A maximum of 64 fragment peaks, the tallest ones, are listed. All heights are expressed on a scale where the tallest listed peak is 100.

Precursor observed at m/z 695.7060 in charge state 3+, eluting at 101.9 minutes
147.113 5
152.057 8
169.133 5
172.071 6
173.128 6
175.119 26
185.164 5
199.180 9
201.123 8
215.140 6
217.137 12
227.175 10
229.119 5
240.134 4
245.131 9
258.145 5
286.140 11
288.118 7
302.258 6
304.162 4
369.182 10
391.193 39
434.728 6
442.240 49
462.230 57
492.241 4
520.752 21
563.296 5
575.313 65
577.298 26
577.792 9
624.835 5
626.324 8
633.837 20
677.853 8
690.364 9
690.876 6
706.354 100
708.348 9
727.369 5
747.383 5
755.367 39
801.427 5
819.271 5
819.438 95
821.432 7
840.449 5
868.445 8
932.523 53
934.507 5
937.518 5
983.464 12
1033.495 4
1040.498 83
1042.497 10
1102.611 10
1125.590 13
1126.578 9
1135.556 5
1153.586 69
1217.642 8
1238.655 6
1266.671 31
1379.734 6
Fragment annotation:
mz,ion
175.119,y1 +R
304.162,y2 +E
391.193,y3 +S
462.230,y4 +A
575.313,y5 +L
706.354,y6 +M
819.438,y7 +L
932.523,y8 +L
1217.642,y11 +DGL
442.240,b4
626.324,b6 +PS
755.367,b7 +E
868.445,b8 +L
434.728,b8(2+)
492.241,b9(2+) +D
1040.498,b10 +G
520.752,b10(2+)
1153.586,b11 +L
577.298,b11(2+)
1266.671,b12 +L
633.837,b12(2+)
801.427,y7-18
369.182,b7-18(2+)
624.835,b12-18(2+)
747.383,b14-17(2+)
727.369,a7
1125.590,a11
199.180,int LL-28
201.123,int LD-28
217.137,int LM-28
227.175,int LL
229.119,int LD
245.131,int LM
286.140,int LGD
288.118,int ASE
Ranked matches:
1) RLGDPSELDGLLLMLASER | 99%
Modified residues: none
Formula: C89H153N25O30S
Error: +1.2 ppm
Explained intensity: 83%
Cleavages seen: 14 of 18
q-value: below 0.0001
Observed mass: 2084.096 Da

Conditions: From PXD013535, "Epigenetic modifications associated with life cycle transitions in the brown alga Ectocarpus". Organism(s): Ectocarpus siliculosus. Experimental condition: strain: Ec32; material: histones from isolated nuclei; extract: acid-extracted histones, SDS-PAGE gel band, protease digest. The proteins underwent trypsin digestion. Instrument: Q Exactive HF-X (fragmentation by HCD).